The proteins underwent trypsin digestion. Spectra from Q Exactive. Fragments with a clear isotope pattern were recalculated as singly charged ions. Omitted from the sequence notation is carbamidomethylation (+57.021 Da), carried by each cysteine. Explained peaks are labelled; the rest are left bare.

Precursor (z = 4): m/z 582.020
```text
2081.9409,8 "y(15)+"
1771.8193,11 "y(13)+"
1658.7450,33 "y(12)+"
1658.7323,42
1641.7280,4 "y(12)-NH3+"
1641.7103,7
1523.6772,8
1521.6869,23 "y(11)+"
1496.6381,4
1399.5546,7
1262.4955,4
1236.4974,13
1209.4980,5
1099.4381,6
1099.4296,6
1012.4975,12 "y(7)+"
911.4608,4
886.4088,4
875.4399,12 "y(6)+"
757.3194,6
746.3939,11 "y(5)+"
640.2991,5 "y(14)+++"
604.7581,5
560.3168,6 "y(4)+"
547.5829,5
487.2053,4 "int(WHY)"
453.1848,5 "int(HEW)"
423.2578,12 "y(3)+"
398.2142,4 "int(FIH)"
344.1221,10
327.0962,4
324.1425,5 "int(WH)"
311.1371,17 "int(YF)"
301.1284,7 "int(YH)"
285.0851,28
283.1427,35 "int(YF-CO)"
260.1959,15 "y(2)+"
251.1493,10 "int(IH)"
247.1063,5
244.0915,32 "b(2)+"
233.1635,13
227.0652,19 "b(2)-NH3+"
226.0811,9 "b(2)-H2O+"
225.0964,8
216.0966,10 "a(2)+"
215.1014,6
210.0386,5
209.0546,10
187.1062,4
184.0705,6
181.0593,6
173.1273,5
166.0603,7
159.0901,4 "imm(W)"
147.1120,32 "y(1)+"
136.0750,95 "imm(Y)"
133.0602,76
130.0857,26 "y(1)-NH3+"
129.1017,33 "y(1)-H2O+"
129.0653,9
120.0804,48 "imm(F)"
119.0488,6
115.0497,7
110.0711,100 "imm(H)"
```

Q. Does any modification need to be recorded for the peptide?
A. Yes, it is modified: oxidation on M9.

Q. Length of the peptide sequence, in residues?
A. Residue count: 17.

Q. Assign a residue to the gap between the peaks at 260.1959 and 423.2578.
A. The step is 163.0619; tyrosine (Y) has residue mass 163.0633 and matches it.

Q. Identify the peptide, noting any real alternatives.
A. DQYFIHAQM(ox)YHEWHYLK
Posterior probability: 0.99
Could also be: n/a